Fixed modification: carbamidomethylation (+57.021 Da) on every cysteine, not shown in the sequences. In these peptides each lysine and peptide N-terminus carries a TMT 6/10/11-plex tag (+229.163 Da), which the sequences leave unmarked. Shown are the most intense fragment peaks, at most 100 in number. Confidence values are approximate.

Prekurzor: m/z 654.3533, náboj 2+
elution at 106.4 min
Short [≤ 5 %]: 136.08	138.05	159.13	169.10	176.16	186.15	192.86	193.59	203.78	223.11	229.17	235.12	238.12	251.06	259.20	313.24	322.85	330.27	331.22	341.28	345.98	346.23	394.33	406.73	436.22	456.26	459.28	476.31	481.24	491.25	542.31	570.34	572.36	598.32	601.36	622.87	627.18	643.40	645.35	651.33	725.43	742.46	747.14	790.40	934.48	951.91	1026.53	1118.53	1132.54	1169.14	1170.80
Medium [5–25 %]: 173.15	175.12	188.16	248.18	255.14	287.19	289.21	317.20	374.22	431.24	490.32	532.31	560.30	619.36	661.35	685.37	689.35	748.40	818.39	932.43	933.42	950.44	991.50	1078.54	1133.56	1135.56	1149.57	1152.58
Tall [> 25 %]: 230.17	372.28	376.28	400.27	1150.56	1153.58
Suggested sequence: SGWEENK [99%]
Calculated mass: 1306.6923 Da
Error: -0.2 ppm
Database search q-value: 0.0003
Organism: Homo sapiens
Residues the ladder does not order: none
Ion assignments: 376.28 is y1, 490.32 is y2, 619.36 is y3, 748.40 is y4, 934.48 is y5, 991.50 is y6, 317.20 is b1, 374.22 is b2, 560.30 is b3, 689.35 is b4, 818.39 is b5, 932.43 is b6, 601.36 is y3-H2O, 289.21 is a1, 346.23 is a2, 532.31 is a3, 661.35 is a4, 790.40 is a5, 645.35 is precursor-H2O++, 230.17 is cleaved tag

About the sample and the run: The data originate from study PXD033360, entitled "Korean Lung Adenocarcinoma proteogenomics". Species: Homo sapiens. Sample conditions: material: lung tissue; clinical group: never-smoker lung adenocarcinoma without EGFR or ALK alteration; extract: tryptic peptides, high-pH reversed-phase fraction, global proteome; fraction: 8. Proteolytic enzyme: trypsin. Mass spectrometer: Q Exactive. Fragmentation method: HCD.